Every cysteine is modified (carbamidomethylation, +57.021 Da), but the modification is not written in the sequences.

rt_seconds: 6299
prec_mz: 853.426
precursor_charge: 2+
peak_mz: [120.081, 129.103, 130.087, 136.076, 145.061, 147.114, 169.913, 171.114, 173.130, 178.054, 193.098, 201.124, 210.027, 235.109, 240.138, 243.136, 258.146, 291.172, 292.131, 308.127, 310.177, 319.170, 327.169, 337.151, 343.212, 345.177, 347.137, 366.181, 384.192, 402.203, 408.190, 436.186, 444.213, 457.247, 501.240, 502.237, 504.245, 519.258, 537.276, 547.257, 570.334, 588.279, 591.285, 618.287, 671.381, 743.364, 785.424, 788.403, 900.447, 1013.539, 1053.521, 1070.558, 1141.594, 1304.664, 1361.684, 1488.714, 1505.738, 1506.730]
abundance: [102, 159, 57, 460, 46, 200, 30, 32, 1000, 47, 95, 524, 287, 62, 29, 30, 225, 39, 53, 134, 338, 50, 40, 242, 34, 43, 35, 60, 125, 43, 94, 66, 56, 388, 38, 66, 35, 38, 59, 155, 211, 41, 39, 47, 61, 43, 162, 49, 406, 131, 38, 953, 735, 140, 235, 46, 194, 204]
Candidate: SLGSGYAGIDNTLFYK [near certain]
Calculated mass: 1704.8359 Da
Observed mass: 1704.837 Da
Order not shown by the fragments: S1-L2
Assigned peaks:
173.13: a2
1070.56: y9
1141.59: y10
201.12: b2
136.08: imm. Y
900.45: y7
457.25: y3
310.18: y2
1361.68: y12
258.15: b3
570.33: y4
1506.73: y14 iso1
147.11: y1
1505.74: y14
785.42: y6
129.10: y1-H2O
547.26: b6-H2O
1304.66: y11
308.13: int SGY
1013.54: y8
384.19: b5-H2O
120.08: imm. F
235.11: int YA
671.38: y5
130.09: y1-NH3
444.21: int IDNT
292.13: int GYA
788.40: b9-H2O
618.29: b7-H2O
145.06: int GS
1488.71: y14-NH3
345.18: b4
402.20: b5
327.17: b4-H2O
1053.52: y9-NH3
171.11: int LG
240.14: b3-H2O

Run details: The enzyme used for digestion was trypsin. Spectra from Q Exactive.